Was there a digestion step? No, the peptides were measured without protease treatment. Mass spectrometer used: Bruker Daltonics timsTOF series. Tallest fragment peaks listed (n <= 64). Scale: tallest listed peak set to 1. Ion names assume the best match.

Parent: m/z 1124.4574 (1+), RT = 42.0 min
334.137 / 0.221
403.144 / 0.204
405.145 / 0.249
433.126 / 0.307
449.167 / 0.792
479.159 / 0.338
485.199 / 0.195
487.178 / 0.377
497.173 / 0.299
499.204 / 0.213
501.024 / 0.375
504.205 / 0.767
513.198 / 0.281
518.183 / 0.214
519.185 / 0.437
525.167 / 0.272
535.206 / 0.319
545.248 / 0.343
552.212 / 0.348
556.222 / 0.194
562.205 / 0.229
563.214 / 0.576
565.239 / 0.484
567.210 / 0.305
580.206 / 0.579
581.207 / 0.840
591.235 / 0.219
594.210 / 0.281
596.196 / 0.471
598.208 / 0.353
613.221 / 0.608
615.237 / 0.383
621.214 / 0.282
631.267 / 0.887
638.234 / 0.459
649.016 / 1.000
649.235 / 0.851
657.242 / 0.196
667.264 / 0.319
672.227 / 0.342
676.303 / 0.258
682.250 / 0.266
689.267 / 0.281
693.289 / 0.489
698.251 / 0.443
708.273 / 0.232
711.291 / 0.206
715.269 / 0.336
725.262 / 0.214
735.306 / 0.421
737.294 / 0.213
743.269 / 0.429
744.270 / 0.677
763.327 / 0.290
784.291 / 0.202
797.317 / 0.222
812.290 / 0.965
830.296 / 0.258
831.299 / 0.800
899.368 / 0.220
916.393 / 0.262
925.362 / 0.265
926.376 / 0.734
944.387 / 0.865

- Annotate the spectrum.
  m/z 334.137: b3
m/z 449.167: b4
m/z 545.248: y4
m/z 552.212: a5
m/z 562.205: b5-H2O
m/z 580.206: b5
m/z 676.303: y5
m/z 715.269: a6
m/z 725.262: b6-H2O
m/z 743.269: b6
m/z 812.290: b7-H2O
m/z 830.296: b7
m/z 925.362: b8-H2O

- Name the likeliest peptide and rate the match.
  FADDMYSLY [0.99]